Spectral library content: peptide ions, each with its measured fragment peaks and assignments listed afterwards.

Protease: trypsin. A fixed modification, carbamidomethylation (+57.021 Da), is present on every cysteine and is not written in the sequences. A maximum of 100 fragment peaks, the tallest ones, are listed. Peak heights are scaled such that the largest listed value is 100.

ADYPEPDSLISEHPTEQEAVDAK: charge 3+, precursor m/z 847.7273
<pre>
175.119:16
177.495:2
178.134:2
178.506:2
187.072:8 = b2
199.108:40
199.971:2
201.124:8 = y2-NH3
209.742:3
213.087:8
218.150:27 = y2
223.155:18
227.102:38
230.115:3
233.127:4
242.149:7
250.095:5
251.150:10
259.109:6
261.125:11
282.109:5 = int PDS-H2O
284.124:5
293.099:8
300.119:16 = int PDS
312.048:43
313.188:5
315.170:4 = y3-H2O
315.784:3
330.060:93
333.177:17 = y3
348.070:4
385.209:5
388.179:3
390.167:6 = int YPE
395.193:7
409.223:10
410.026:31
413.203:10 = int PDSL
428.036:100
433.244:3
439.181:5 = int PEPD
470.651:4
481.759:4
503.287:6 = y5
508.002:39
526.287:8 = int PDSLI
543.915:5
603.301:26
621.297:4
629.279:4
667.332:6
686.351:4
720.849:5
775.353:8
777.382:5 = y14 2+
808.438:7
808.754:5
813.425:8
814.411:4
877.432:11 = y16 2+
879.431:18
904.381:8
906.427:5
984.966:8
988.486:8
990.472:6 = y9
1087.527:89 = y10
1089.519:6
1224.585:5 = y11
1440.660:20 = y13
1442.747:6
1554.787:5
1859.803:5
1965.936:60 = y18
</pre>
Confidence: 99%

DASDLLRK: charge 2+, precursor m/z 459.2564
<pre>
70.066:2
84.045:1
84.082:5 = K-NH3 immonium
86.097:14 = L/I immonium
88.040:11 = a1
91.058:1
99.056:5
110.072:2
129.103:2 = y1-H2O
130.087:4 = y1-NH3
131.082:1
141.066:14
147.113:5 = y1
157.061:3
159.077:100 = a2
167.056:5
175.119:2
183.030:1
187.072:48 = b2
201.123:1
225.043:4
239.095:8
256.092:1 = b3-H2O
265.195:7 = y4 2+
274.103:5 = b3
286.188:1 = y2-NH3
288.204:5
299.062:5
303.214:8 = y2
316.151:2 = int SDL
322.708:3 = y5 2+
357.219:3 = y6-H2O 2+
371.120:1 = b4-H2O
389.130:2 = b4
392.737:1 = y7-H2O 2+
401.289:6
416.299:16 = y3
516.315:7
529.383:27 = y4
603.347:15
627.384:2 = y5-NH3
644.410:28 = y5
713.426:2 = y6-H2O
731.440:70 = y6
802.477:5 = y7
</pre>
Confidence: 99%

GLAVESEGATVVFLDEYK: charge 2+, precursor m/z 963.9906
<pre>
136.062:100
136.076:8 = Y immonium
140.048:2
140.248:3
143.118:47 = a2
147.113:5 = y1
163.557:3
169.133:5
171.113:73 = b2
175.119:12
183.113:5 = int TV-H2O
197.129:24
201.124:8 = int TV
213.087:3
213.160:3
217.080:4
229.117:13 = int VE
242.150:98 = b3
245.075:5 = int DE
274.101:3
284.197:28 = int LAV
295.143:4
296.161:4
300.155:11 = int AVE
310.174:20 = y2
312.049:10
329.180:7 = int GATV
330.024:5
330.060:28
341.220:4 = b4
357.210:7
367.198:6
371.192:6
376.189:4 = int FLD
383.267:16
410.027:6
421.212:6 = y3-H2O
423.498:4
428.037:25
440.213:11
449.012:4
490.228:4
508.002:16
554.247:26 = y4
563.935:5
667.334:9 = y5
691.360:5
702.368:10
814.399:33 = b9
877.389:5
913.469:30 = y7
1113.588:8 = b12
1241.651:16 = y11
1319.603:9
1348.356:5
1457.728:12 = y13
</pre>
Confidence: 99%